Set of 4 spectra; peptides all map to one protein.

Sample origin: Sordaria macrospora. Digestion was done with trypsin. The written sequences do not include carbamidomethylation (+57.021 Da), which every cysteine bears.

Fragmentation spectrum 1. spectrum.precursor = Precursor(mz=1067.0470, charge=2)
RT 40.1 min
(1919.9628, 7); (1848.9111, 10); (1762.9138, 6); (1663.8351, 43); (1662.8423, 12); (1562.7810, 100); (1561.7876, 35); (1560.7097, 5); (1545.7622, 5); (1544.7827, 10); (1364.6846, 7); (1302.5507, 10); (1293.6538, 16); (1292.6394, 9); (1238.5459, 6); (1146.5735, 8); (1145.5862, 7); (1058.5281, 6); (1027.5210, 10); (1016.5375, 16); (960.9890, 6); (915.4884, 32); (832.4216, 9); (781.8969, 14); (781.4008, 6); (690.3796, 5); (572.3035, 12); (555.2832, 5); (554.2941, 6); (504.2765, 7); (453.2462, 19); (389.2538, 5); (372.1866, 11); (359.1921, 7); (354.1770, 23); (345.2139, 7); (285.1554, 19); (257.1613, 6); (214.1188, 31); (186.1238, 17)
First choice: NVASVTPTAFETPQSVDNKK (prob. 0.99)
Annotation:
(1919.9628, 7) [y18]; (1848.9111, 10) [y17]; (1762.9138, 6) [none]; (1663.8351, 43) [none]; (1662.8423, 12) [y15]; (1562.7810, 100) [none]; (1561.7876, 35) [y14]; (1560.7097, 5) [none]; (1545.7622, 5) [none]; (1544.7827, 10) [y14-NH3]; (1364.6846, 7) [none]; (1302.5507, 10) [none]; (1293.6538, 16) [none]; (1292.6394, 9) [y11]; (1238.5459, 6) [none]; (1146.5735, 8) [none]; (1145.5862, 7) [y10]; (1058.5281, 6) [parent-NH3 2+]; (1027.5210, 10) [none]; (1016.5375, 16) [y9]; (960.9890, 6) [none]; (915.4884, 32) [y8]; (832.4216, 9) [none]; (781.8969, 14) [none]; (781.4008, 6) [y14 2+]; (690.3796, 5) [y6]; (572.3035, 12) [b6]; (555.2832, 5) [b6-NH3]; (554.2941, 6) [b6-H2O]; (504.2765, 7) [y4]; (453.2462, 19) [b5-H2O]; (389.2538, 5) [y3]; (372.1866, 11) [b4]; (359.1921, 7) [internal ASVT]; (354.1770, 23) [b4-H2O]; (345.2139, 7) [none]; (285.1554, 19) [b3]; (257.1613, 6) [a3]; (214.1188, 31) [b2]; (186.1238, 17) [a2]

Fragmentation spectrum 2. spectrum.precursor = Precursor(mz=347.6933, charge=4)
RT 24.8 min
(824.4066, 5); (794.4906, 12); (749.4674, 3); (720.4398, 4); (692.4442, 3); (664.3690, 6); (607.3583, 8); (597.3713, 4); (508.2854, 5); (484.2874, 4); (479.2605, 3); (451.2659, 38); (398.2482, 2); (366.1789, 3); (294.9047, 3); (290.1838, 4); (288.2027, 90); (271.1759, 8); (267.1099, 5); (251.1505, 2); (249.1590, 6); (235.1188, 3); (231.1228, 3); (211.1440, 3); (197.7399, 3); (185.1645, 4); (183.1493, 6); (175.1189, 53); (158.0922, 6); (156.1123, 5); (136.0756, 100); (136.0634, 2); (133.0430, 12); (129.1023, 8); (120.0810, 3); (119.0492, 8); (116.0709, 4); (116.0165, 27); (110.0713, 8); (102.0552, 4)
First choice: LKHEVLGCYLR (prob. 0.99)
Annotation:
(824.4066, 5) [none]; (794.4906, 12) [none]; (749.4674, 3) [none]; (720.4398, 4) [b6]; (692.4442, 3) [a6]; (664.3690, 6) [none]; (607.3583, 8) [b5]; (597.3713, 4) [none]; (508.2854, 5) [b4]; (484.2874, 4) [none]; (479.2605, 3) [internal HEVL]; (451.2659, 38) [y3]; (398.2482, 2) [none]; (366.1789, 3) [internal HEV]; (294.9047, 3) [none]; (290.1838, 4) [none]; (288.2027, 90) [y2]; (271.1759, 8) [y2-NH3]; (267.1099, 5) [internal HE]; (251.1505, 2) [none]; (249.1590, 6) [none]; (235.1188, 3) [none]; (231.1228, 3) [none]; (211.1440, 3) [none]; (197.7399, 3) [none]; (185.1645, 4) [none]; (183.1493, 6) [none]; (175.1189, 53) [y1]; (158.0922, 6) [y1-NH3]; (156.1123, 5) [none]; (136.0756, 100) [imm. Y]; (136.0634, 2) [none]; (133.0430, 12) [imm. C(cam)]; (129.1023, 8) [none]; (120.0810, 3) [none]; (119.0492, 8) [none]; (116.0709, 4) [none]; (116.0165, 27) [none]; (110.0713, 8) [imm. H]; (102.0552, 4) [imm. E]

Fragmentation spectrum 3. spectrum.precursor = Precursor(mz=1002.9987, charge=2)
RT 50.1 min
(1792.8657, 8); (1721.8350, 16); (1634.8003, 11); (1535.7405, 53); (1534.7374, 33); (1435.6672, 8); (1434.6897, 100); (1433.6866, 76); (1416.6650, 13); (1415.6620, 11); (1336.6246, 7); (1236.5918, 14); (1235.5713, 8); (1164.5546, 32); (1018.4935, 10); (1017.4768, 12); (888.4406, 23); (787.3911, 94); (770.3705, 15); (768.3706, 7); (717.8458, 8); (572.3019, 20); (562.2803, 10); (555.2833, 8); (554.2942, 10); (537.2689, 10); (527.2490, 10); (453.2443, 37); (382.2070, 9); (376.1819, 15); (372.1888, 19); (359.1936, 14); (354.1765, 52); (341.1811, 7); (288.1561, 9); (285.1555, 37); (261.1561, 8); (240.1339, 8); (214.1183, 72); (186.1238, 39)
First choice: NVASVTPTAFETPQSVDNK (prob. 0.99)
Annotation:
(1792.8657, 8) [none]; (1721.8350, 16) [none]; (1634.8003, 11) [none]; (1535.7405, 53) [y14 isotope]; (1534.7374, 33) [y14]; (1435.6672, 8) [none]; (1434.6897, 100) [y13 isotope]; (1433.6866, 76) [y13]; (1416.6650, 13) [y13-NH3]; (1415.6620, 11) [y13-H2O]; (1336.6246, 7) [y12]; (1236.5918, 14) [none]; (1235.5713, 8) [y11]; (1164.5546, 32) [y10]; (1018.4935, 10) [none]; (1017.4768, 12) [y9]; (888.4406, 23) [y8]; (787.3911, 94) [y7]; (770.3705, 15) [y7-NH3]; (768.3706, 7) [none]; (717.8458, 8) [none]; (572.3019, 20) [b6]; (562.2803, 10) [y5]; (555.2833, 8) [b6-NH3]; (554.2942, 10) [b6-H2O]; (537.2689, 10) [none]; (527.2490, 10) [none]; (453.2443, 37) [b5-H2O]; (382.2070, 9) [none]; (376.1819, 15) [y3]; (372.1888, 19) [b4]; (359.1936, 14) [internal ASVT]; (354.1765, 52) [b4-H2O]; (341.1811, 7) [none]; (288.1561, 9) [internal SVT]; (285.1555, 37) [b3]; (261.1561, 8) [y2]; (240.1339, 8) [none]; (214.1183, 72) [b2]; (186.1238, 39) [a2]

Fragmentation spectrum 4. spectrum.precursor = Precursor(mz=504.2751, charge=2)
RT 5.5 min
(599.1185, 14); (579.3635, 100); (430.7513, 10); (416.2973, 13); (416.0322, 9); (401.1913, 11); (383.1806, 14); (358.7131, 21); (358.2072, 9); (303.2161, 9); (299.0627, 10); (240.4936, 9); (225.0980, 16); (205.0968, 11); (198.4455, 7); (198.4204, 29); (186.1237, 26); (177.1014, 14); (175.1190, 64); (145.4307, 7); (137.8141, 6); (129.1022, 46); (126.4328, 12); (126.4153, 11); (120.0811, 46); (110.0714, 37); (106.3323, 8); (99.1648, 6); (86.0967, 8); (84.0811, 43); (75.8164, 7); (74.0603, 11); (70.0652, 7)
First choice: FGSHYLKR (prob. 0.99)
Annotation:
(599.1185, 14) [none]; (579.3635, 100) [y4]; (430.7513, 10) [none]; (416.2973, 13) [y3]; (416.0322, 9) [none]; (401.1913, 11) [none]; (383.1806, 14) [none]; (358.7131, 21) [y5 2+]; (358.2072, 9) [none]; (303.2161, 9) [y2]; (299.0627, 10) [none]; (240.4936, 9) [none]; (225.0980, 16) [internal SH]; (205.0968, 11) [b2]; (198.4455, 7) [none]; (198.4204, 29) [none]; (186.1237, 26) [none]; (177.1014, 14) [a2]; (175.1190, 64) [y1]; (145.4307, 7) [none]; (137.8141, 6) [none]; (129.1022, 46) [none]; (126.4328, 12) [none]; (126.4153, 11) [none]; (120.0811, 46) [imm. F]; (110.0714, 37) [imm. H]; (106.3323, 8) [none]; (99.1648, 6) [none]; (86.0967, 8) [imm. L/I]; (84.0811, 43) [imm. K-NH3]; (75.8164, 7) [none]; (74.0603, 11) [none]; (70.0652, 7) [none]

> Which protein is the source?
Dolichyl-phosphate-mannose--protein mannosyltransferase (SMACR_02375, A0A8S8ZR10).

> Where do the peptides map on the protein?
NVASVTPTAFETPQSVDNK (28-46), NVASVTPTAFETPQSVDNKK (28-47), FGSHYLKR (102-109), LKHEVLGCYLR (486-496).

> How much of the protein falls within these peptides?
They cover 39 of 750 residues (5%).